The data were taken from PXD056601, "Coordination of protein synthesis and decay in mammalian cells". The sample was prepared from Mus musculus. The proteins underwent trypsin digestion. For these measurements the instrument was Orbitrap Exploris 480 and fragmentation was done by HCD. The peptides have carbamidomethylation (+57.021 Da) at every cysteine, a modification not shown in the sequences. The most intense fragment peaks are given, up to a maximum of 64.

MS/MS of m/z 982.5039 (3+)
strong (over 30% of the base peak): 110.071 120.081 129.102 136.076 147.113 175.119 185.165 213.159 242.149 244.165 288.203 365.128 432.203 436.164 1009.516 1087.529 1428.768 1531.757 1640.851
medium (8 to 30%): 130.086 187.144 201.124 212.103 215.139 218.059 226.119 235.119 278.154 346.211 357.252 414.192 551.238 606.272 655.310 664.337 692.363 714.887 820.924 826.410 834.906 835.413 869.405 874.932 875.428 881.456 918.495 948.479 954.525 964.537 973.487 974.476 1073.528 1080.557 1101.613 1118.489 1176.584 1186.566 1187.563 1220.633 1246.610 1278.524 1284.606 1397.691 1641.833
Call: LVIQSTGGGESYLPVSHTCFNLLDLPK
Conf.: 0.90
Competing matches: -
Calculated mass: 2944.5004 Da | Matched intensity: 34% | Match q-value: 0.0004 | Source protein: Probable E3 ubiquitin-protein ligase HERC4 (Herc4, Q6PAV2) | Order not shown by the fragments: L1-V2, I3-Q4, S5-L13, P14-H17, T18-D24
Labelled peaks: [(110.071, "immonium H"), (120.081, "immonium F"), (129.102, "y1-H2O"), (130.086, "y1-NH3"), (136.076, "immonium Y"), (147.113, "y1"), (185.165, "a2"), (213.159, "b2"), (244.165, "y2"), (357.252, "y3"), (820.924, "y14 2+"), (1220.633, "y10"), (1246.610, "y23 2+"), (1640.851, "y14")]